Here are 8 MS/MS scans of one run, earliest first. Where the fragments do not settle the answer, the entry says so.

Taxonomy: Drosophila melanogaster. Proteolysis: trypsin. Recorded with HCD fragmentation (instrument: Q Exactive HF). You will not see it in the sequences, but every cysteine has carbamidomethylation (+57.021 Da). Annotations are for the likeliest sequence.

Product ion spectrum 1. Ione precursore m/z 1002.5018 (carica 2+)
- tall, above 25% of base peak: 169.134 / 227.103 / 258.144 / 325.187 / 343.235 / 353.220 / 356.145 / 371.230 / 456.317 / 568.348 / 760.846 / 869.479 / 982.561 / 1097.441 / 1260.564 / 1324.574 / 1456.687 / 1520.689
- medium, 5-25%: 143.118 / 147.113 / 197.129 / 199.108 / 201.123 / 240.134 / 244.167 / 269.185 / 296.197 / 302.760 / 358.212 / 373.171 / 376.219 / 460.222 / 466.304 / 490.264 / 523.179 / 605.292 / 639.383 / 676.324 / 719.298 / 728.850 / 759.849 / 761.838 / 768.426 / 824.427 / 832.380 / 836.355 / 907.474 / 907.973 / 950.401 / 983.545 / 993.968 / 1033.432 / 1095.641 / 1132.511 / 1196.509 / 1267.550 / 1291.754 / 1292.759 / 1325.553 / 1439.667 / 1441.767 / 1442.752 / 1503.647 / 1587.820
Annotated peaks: y1 +K = 147.113, y4 +TGA = 376.219, y5 +N = 490.264, y6 +D = 605.292, y7 +A = 676.324, y8 +C = 836.355, y9 +N = 950.401, y10 +M[Oxidation] = 1097.441, y11 +V = 1196.509, y12 +A = 1267.550, y13 +G = 1324.574, y15 +PV = 1520.689, y15^2+ = 760.846, b2 +IS = 201.123, b4 +LG = 371.230, y3-NH3 = 258.144, y4-H2O = 358.212, y11-CH4SO = 1132.511, y13-CH4SO = 1260.564, y15-CH4SO = 1456.687, y15-NH3 = 1503.647, y15-CH4SO^2+ = 728.850, b3-H2O = 296.197, b4-H2O = 353.220, b5-H2O = 466.304, a4 = 343.235, internal PVGA = 325.187
First choice: ISLGLPVGAVM[Oxidation]NCADNTGAK (high)
Molecular formula: C83H142N24O29S2
Explained intensity: 53%
Neutral mass: 2002.989 Da
Stretches of unproven order: I1-S2, L3-G4, P6-V7, T17-A19

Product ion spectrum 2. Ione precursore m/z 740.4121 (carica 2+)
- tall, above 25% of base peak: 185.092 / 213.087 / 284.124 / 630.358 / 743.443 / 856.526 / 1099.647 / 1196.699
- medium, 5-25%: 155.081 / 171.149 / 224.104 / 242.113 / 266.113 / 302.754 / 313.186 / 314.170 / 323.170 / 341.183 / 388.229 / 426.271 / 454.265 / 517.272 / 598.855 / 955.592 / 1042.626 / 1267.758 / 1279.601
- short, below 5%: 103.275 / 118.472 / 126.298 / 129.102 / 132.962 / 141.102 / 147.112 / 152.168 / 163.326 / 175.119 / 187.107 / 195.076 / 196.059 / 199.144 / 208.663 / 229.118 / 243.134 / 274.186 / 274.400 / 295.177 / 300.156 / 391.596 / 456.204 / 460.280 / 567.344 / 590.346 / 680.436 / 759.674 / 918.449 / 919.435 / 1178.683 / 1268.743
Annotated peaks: y1 +R = 175.119, y2 +V = 274.186, y3 +N = 388.229, y4 +E = 517.272, y5 +L = 630.358, y6 +L = 743.443, y7 +I = 856.526, y8 +V = 955.592, y9 +S = 1042.626, y10 +G = 1099.647, y11 +P = 1196.699, y11^2+ = 598.855, b2 +DP = 213.087, b3 +A = 284.124, y11-H2O = 1178.683, y11-NH3^2+ = 590.346, b2-H2O = 195.076, b3-H2O = 266.113, a2 = 185.092, internal PG = 155.081, internal SV = 187.107, internal PGS-H2O = 224.104, internal PGS = 242.113, internal LE = 243.134, internal PAPG = 323.170, internal PGSV = 341.183, internal PGSVI = 454.265
First choice: DPAPGSVILLENVR (high)
Molecular formula: C65H110N18O21
Explained intensity: 82%
Taxon: Drosophila melanogaster
Neutral mass: 1478.810 Da
Stretches of unproven order: D1-P2

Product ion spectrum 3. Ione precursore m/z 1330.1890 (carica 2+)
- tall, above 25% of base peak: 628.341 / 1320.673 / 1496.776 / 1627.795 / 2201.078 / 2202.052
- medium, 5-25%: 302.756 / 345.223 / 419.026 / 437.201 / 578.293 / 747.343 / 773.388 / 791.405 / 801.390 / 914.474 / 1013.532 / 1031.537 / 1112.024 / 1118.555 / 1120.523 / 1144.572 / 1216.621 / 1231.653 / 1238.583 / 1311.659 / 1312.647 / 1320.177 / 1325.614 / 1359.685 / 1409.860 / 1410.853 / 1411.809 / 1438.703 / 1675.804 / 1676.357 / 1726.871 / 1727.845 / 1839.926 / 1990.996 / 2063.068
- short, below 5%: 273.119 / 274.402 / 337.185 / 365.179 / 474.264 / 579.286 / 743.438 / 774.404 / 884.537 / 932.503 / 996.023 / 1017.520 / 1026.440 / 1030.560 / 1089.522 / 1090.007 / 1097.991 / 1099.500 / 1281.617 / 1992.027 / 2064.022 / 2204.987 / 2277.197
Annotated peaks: y3 +GIR = 345.223, y4 +E = 474.264, y7 +GVL = 743.438, y9 +CN = 1017.520, y10 +T = 1118.555, y11 +L = 1231.653, y12 +Q = 1359.685, y13 +H = 1496.776, y18 = 2064.022, b4-NH3 = 365.179, b6-H2O = 578.293, b6-NH3 = 579.286
First choice: QPGVVDAHLVM[Oxidation]HQLTCNGVLEGIR (low); else QPGVVDAH[Oxidation]LVMHQLTCNGVLEGIR (very low)
Localization is not certain.
Neutral mass: 2658.363 Da

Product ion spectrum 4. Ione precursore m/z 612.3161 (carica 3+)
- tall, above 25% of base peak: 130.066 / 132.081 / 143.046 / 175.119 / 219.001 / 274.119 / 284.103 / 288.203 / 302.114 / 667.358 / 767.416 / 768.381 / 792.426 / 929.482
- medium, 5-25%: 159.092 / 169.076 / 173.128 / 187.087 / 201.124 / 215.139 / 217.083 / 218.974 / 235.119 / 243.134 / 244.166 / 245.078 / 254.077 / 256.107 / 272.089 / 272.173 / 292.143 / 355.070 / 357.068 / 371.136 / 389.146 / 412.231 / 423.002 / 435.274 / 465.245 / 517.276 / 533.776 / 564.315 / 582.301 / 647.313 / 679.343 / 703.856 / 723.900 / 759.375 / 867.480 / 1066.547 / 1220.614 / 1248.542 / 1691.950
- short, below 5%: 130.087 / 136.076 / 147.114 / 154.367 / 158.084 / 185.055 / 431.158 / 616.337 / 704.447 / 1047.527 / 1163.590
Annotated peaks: y1 +R = 175.119, y2 +I = 288.203, y3 +F = 435.274, y4 +E = 564.315, y5 +D = 679.343, y6 +L = 792.426, y7 +H = 929.482, y7^2+ = 465.245, y8 +H = 1066.547, y8^2+ = 533.776, y9 +P = 1163.590, y9^2+ = 582.301, y10 +G = 1220.614, y11^2+ +L = 667.358, y12^2+ +I = 723.900, y13^2+ +S = 767.416, b2 +DW = 302.114, b3 +S = 389.146, b2-H2O = 284.103, b3-H2O = 371.136, a2 = 274.119, internal SI-CO = 173.128, internal SI = 201.124, internal DE-CO = 217.083, internal PH = 235.119, internal DE = 245.078, internal GPH = 292.143, W immonium = 159.092
First choice: DWSILGPHHLDEFIR (high)
Molecular formula: C85H123N23O23
Explained intensity: 59%
Taxon: Drosophila melanogaster
Neutral mass: 1833.926 Da
Stretches of unproven order: D1-W2

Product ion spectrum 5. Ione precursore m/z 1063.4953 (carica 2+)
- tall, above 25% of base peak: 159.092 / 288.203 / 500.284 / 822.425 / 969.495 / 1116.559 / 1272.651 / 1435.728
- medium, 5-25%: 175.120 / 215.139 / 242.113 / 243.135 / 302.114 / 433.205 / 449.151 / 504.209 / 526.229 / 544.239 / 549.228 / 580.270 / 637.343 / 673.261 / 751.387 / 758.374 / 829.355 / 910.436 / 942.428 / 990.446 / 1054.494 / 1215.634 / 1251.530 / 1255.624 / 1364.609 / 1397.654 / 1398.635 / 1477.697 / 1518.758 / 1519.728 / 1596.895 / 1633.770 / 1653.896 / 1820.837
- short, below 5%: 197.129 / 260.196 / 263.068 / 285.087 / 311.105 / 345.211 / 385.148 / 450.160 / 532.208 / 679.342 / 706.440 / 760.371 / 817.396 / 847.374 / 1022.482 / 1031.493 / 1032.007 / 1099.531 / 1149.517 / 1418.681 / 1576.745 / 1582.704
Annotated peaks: y1 +R = 175.120, y2 +L = 288.203, y4 +PD = 500.284, y5 +H = 637.343, y6 +N = 751.387, y7 +A = 822.425, y8 +F = 969.495, y9 +F = 1116.559, y10 +V = 1215.634, y11 +G = 1272.651, y12 +Y = 1435.728, y15^2+ +WDM[Oxidation] = 942.428, b2 +EI = 243.135, b4 +WD = 544.239, y9-NH3 = 1099.531, y11-NH3 = 1255.624, y12-NH3 = 1418.681, y13-CH4SO = 1518.758, y14-CH4SO = 1633.770, y15-CH4SO^2+ = 910.436, b4-H2O = 526.229, b5-H2O = 673.261, a2 = 215.139, prec-CH4SO^2+ = 1031.493, prec-H2O^2+ = 1054.494, internal DM[Oxidation] = 263.068, internal WD = 302.114, internal M[Oxidation]Y = 311.105, internal WDM[Oxidation] = 449.151, W immonium = 159.092
First choice: EIWDM[Oxidation]YGVFFANHPDLR (high)
Molecular formula: C99H136N24O27S
Explained intensity: 75%
Taxon: Drosophila melanogaster
Neutral mass: 2124.976 Da
Stretches of unproven order: E1-I2, W3-D4, P14-D15

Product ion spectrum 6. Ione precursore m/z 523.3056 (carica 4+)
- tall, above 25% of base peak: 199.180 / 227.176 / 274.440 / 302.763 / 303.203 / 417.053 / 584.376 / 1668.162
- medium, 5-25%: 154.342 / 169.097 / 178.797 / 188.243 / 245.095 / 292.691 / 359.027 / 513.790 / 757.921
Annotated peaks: y3 +GVK = 303.203, y6 +PAL = 584.376, y6^2+ = 292.691, b2 +IL = 227.176, a2 = 199.180, internal PA = 169.097
First choice: ILVTAADVIHSWTVPALGVK (low)
Neutral mass: 2089.193 Da

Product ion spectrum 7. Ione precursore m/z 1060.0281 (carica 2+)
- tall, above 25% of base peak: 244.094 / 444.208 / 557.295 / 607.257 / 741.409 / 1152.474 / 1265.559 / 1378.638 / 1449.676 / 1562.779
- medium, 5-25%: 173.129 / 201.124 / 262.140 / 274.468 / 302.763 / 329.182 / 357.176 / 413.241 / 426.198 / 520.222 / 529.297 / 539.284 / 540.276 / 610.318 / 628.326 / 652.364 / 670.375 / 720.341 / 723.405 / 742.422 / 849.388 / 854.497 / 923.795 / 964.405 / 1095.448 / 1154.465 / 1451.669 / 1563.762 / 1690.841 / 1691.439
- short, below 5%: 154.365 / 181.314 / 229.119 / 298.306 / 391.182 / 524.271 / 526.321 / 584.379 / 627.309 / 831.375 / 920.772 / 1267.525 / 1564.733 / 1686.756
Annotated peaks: y2 +DK = 262.140, y3 +E = 391.182, y4 +E = 520.222, y5 +S = 607.257, y6 +L = 720.341, y7 +E = 849.388, y8 +D = 964.405, y9 +M = 1095.448, y10 +G = 1152.474, y11 +L = 1265.559, y12 +I = 1378.638, y13 +A = 1449.676, y14 +I = 1562.779, b2 +SL = 201.124, b3 +Q = 329.182, b4 +D = 444.208, b5 +I = 557.295, b6 +I = 670.375, b7 +A = 741.409, b8 +I = 854.497, y7-H2O = 831.375, b4-H2O = 426.198, b5-H2O = 539.284, b6-H2O = 652.364, b7-H2O = 723.405, a2 = 173.129, a5 = 529.297, internal DI = 229.119, internal QD = 244.094, internal LQD = 357.176, internal DIIA = 413.241
First choice: SLQDIIAILGMDELSEEDK (high)
Molecular formula: C90H151N21O35S
Explained intensity: 81%
Neutral mass: 2118.042 Da
Stretches of unproven order: S1-L2, D18-K19

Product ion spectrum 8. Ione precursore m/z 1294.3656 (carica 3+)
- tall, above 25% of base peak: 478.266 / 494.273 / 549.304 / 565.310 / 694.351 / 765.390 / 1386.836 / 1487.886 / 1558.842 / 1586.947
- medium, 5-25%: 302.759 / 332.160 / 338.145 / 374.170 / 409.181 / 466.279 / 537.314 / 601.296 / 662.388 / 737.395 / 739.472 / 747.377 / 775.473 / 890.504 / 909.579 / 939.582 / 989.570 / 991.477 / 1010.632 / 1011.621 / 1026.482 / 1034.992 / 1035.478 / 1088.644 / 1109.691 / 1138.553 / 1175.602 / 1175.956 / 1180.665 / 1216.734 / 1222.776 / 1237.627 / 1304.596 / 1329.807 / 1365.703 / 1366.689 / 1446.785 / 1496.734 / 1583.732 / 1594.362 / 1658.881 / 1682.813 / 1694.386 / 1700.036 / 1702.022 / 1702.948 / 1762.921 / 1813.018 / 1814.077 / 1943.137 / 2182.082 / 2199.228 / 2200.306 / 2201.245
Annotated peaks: y4 = 478.266, y5 +A = 549.304, y6 +L = 662.388, y7 +L = 775.473, y8 +D = 890.504, y9 +V = 989.570, y10 +V = 1088.644, y11 +K = 1216.734, y12 +I = 1329.807, y13 +G = 1386.836, y14 +T = 1487.886, y15 +V = 1586.947, y16 +L = 1700.036, y20 = 2199.228, y28^2+ = 1558.842, y29^2+ +A = 1594.362, y30^2+ +E = 1658.881, y31^2+ +A = 1694.386, y32^2+ +H = 1762.921, b5 = 494.273, b6 +A = 565.310, b7 +E = 694.351, b8 +A = 765.390, b10 +PE = 991.477, b11 +F = 1138.553, b12 +V = 1237.627, b13 +Q = 1365.703, b14 +M = 1496.734, b15 +S = 1583.732, b16 +V = 1682.813, b19^2+ +EQE = 1034.992, b20 +I = 2182.082, b27^2+ = 1446.785, b8-H2O = 747.377, b19-NH3^2+ = 1026.482, a5 = 466.279, a6 = 537.314, a8 = 737.395, internal APY = 332.160, internal HAE = 338.145, internal PEF = 374.170, internal HAEA = 409.181, internal PEFVQ = 601.296
First choice: TAAIHAEAPEFVQMSVEQEILVTGIKVVDLLAPYAK (high)
Molecular formula: C177H286N42O53S
Explained intensity: 82%
Taxon: Drosophila melanogaster
Neutral mass: 3880.075 Da
Stretches of unproven order: T1-I4, P9-E10, E17-E19, P33-K36